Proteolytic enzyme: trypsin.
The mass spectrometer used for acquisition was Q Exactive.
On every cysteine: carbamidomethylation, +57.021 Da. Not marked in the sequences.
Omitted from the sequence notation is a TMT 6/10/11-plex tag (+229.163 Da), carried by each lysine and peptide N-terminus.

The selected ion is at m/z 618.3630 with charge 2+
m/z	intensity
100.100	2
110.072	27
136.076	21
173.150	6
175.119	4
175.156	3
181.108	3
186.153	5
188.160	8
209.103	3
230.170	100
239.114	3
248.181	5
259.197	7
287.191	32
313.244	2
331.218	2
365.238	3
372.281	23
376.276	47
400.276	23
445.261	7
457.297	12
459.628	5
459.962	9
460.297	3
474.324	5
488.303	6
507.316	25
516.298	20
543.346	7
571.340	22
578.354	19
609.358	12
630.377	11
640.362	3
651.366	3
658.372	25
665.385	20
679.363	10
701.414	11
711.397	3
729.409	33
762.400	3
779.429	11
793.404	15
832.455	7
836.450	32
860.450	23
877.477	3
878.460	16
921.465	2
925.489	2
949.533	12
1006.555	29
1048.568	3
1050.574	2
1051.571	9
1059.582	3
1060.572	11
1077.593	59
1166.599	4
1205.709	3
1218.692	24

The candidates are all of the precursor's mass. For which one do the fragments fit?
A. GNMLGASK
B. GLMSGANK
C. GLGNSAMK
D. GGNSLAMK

Answer: C (GLGNSAMK).

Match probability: 99%
Matched peaks: 376.28 y1 | 507.32 y2 | 578.35 y3 | 665.39 y4 | 779.43 y5 | 836.45 y6 | 949.53 y7 | 287.19 b1 | 400.28 b2 | 457.30 b3 | 571.34 b4 | 658.37 b5 | 729.41 b6 | 860.45 b7 | 762.40 y5-NH3 | 640.36 b5-H2O | 711.40 b6-H2O | 259.20 a1 | 372.28 a2 | 543.35 a4 | 630.38 a5 | 701.41 a6 | 832.46 a7 | 609.36 parent-H2O++ | 230.17 tag ion